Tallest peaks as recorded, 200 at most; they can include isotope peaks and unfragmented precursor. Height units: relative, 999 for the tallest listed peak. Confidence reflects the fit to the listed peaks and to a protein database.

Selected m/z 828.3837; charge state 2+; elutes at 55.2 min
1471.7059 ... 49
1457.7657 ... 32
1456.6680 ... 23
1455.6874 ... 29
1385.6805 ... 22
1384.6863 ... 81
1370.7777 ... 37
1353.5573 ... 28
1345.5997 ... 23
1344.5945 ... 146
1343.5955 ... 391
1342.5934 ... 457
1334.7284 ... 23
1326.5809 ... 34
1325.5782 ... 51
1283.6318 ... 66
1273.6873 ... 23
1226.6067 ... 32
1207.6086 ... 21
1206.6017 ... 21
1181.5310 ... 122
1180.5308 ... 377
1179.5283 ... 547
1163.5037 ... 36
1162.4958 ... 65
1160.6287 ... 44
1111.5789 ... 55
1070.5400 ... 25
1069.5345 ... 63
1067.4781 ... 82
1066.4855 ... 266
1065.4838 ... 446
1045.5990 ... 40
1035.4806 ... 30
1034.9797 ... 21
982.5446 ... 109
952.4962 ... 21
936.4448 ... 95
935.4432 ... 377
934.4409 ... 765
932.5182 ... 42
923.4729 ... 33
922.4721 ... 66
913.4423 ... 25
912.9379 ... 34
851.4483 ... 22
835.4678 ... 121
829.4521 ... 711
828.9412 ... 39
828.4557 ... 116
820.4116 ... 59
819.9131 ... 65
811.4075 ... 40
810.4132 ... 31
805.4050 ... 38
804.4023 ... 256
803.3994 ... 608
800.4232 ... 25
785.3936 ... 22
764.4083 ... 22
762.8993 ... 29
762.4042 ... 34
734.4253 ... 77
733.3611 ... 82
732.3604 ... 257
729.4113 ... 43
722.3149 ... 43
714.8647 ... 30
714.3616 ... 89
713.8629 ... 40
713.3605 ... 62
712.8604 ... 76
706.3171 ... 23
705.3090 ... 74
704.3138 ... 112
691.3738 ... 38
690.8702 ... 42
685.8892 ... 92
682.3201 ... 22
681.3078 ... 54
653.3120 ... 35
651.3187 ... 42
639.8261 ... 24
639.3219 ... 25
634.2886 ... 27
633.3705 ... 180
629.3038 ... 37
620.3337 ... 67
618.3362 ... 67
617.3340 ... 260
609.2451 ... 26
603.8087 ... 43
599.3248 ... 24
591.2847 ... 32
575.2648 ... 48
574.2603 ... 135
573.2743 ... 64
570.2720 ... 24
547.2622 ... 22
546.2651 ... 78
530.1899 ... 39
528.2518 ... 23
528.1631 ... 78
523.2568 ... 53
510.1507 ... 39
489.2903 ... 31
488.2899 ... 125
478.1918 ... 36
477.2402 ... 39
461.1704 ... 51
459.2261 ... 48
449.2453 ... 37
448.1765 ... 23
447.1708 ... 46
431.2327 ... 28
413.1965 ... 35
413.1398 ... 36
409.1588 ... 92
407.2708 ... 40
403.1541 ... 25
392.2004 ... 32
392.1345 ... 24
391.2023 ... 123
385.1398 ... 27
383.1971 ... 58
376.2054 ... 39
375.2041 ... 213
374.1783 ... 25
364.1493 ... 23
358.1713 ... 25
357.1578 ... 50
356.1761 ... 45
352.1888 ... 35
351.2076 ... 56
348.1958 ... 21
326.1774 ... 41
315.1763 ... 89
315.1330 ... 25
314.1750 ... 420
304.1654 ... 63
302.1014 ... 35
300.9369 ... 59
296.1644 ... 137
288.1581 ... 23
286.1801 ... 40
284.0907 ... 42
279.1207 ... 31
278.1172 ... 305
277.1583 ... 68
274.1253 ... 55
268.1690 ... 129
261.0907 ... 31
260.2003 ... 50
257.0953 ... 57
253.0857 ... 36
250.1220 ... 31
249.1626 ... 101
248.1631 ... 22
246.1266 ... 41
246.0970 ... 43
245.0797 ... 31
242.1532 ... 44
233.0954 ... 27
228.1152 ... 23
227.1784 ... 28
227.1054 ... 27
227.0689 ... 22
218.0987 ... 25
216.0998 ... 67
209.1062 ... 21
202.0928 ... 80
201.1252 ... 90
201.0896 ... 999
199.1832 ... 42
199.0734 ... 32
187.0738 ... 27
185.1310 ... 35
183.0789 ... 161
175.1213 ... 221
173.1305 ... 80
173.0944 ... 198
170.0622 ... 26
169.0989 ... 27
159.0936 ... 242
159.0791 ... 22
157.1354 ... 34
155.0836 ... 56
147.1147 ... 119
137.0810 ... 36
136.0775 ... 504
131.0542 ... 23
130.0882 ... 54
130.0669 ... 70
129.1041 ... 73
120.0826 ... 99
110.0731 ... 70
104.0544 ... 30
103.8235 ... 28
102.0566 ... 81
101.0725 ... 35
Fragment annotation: a1 (102.06); imm(M) (104.05); imm(Y) (136.08); imm(Y) 13C (137.08); int. AI-CO (157.14); int. AD-CO (159.08); a2 (173.09); y1 (175.12); b2-H2O (183.08); int. AI (185.13); int. AD (187.07); b2 (201.09); b2 13C (202.09); int. DE-H2O (227.07); int. DE (245.08); int. IY-CO (249.16); int. YN-CO (250.12); int. IY (277.16); int. YN (278.12); int. YN 13C (279.12); a3 (286.18); b3-H2O (296.16); y2 (304.17); b3 (314.18); b3 13C (315.18); int. AIY (348.20); y3 (375.20); y3 13C (376.21); int. IYN (391.20); int. YNM (409.16); int. NMMA (448.18); a4 (449.25); b4-H2O (459.23); b4 (477.24); y4 (488.29); y4 13C (489.29); b5-H2O (573.27); b5-NH3 (574.26); b5-NH3 13C (575.26); b5 (591.28); y5-H2O (599.32); y5 (617.33); y5 13C (618.34); b6-H2O (704.31); y6 (732.36); y6 13C (733.36); y7-H2O (785.39); y7 (803.40); y7 13C (804.40); y7 13C2 (805.41); y8 (934.44); y8 13C (935.44); y8 13C2 (936.44); y9 (1065.48); y9 13C (1066.49); y10-NH3 (1162.50); y10-NH3 13C (1163.50); y10 (1179.53); y10 13C (1180.53); y10 13C2 (1181.53); y11-NH3 (1325.58); y11-NH3 13C (1326.58); y11 (1342.59); y11 13C (1343.60); y11 13C2 (1344.59); y11 13C3 (1345.60); y12 (1455.69)
Proposed sequence: EAIYNMMADEIAER
ID confidence: 99%
Mods: none
Share of listed intensity explained: 61%
Bond coverage: 12 of 13
Stretches of unproven order: E1-A2

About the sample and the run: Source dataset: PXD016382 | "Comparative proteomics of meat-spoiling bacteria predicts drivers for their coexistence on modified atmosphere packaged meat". Sample details: material: bacterial cells; medium: meat simulation medium; time: exponential growth phase. The digesting enzyme was trypsin. Fragmentation was carried out by HCD, with Q Exactive HF-X as the instrument.